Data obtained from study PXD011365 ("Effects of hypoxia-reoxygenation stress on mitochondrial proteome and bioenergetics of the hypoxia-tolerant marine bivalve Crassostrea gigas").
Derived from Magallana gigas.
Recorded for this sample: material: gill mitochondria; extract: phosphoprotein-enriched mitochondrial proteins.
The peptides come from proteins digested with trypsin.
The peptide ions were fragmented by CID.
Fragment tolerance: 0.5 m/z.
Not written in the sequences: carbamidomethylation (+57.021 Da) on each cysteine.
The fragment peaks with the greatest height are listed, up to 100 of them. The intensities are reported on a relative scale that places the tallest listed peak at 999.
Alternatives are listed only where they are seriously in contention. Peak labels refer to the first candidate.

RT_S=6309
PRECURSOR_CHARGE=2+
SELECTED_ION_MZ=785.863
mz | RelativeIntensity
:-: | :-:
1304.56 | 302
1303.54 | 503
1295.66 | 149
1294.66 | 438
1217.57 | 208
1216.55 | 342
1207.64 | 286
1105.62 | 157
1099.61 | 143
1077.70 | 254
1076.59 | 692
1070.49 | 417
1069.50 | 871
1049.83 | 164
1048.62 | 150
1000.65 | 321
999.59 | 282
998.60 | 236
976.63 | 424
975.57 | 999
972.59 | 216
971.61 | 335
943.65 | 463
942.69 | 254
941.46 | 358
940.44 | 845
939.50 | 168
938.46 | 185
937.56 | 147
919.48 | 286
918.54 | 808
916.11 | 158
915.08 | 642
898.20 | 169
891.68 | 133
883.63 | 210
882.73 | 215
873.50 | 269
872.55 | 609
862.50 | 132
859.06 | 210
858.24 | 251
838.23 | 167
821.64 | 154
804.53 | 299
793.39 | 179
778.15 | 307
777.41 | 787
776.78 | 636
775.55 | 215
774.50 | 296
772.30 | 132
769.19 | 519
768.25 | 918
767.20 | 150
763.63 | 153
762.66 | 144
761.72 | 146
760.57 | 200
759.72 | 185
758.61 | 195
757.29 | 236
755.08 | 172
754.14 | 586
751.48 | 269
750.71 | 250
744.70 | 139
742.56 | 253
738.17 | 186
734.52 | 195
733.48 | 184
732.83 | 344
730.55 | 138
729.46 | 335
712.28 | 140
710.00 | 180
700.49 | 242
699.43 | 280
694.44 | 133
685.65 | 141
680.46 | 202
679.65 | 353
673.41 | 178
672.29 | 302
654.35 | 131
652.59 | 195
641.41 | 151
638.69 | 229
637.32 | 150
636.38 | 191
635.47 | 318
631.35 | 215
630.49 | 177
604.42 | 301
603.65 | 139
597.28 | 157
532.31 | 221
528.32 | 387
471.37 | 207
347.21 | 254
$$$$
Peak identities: 532.31 is y4 | 631.35 is b6 | 776.78 is prec-H2O^2+ | 793.39 is y6 | 940.44 is y7 | 941.46 is y7 iso1 | 1069.50 is y8 | 1070.49 is y8 iso1 | 1216.55 is y9 | 1217.57 is y9 iso1 | 1303.54 is y10 | 1304.56 is y10 iso1
Putative IDs: {"GPISFEFNM[Oxidation]DEIR": "99%"}
PTMs: oxidation on M9
Calculated monoisotopic mass: 1569.7133 Da
Matched intensity: 18%